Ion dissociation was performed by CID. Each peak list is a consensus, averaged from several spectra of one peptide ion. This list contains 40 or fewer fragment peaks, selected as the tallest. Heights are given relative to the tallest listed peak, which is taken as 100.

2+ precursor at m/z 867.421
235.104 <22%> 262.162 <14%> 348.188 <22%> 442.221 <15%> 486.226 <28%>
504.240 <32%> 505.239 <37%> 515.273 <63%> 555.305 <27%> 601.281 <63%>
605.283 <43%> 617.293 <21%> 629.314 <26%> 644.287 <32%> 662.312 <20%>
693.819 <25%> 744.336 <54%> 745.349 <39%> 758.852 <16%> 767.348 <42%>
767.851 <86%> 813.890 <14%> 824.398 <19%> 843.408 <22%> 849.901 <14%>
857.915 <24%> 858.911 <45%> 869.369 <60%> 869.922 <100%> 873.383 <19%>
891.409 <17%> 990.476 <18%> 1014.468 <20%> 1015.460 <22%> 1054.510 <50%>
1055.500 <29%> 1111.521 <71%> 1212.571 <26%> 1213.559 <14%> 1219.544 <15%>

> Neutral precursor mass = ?
1732.827 Da, the result of (m/z minus 1.00728) times 2.

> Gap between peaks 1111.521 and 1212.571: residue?
That is a gap of 101.050, so it matches threonine (T) (residue mass 101.048).

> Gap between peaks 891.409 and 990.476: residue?
With a residue mass of 99.068, valine (V) matches the gap of 99.067.

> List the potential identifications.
{"SLFSSTGPNVDNPGDVK": "99%"}

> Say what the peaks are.
y5 515.27
y6 629.31
y7 744.34
y8 843.41
y10 1054.51
y11 1111.52
y12 1212.57
y14²⁺ 693.82
y15²⁺ 767.35
b3 348.19
b9 891.41
b10 990.48
b12 1219.54
b5-H2O 504.24
b6-H2O 605.28
b7-H2O 662.31
int FS 235.10
y7 iso1 745.35
y10 iso1 1055.50
y12 iso1 1213.56

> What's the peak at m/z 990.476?
The ion b10 gives the peak at m/z 990.476; it corresponds to the first 10 residues (SLFSSTGPNV), charge 1+.

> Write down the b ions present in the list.
b3, b9, b10 and b12.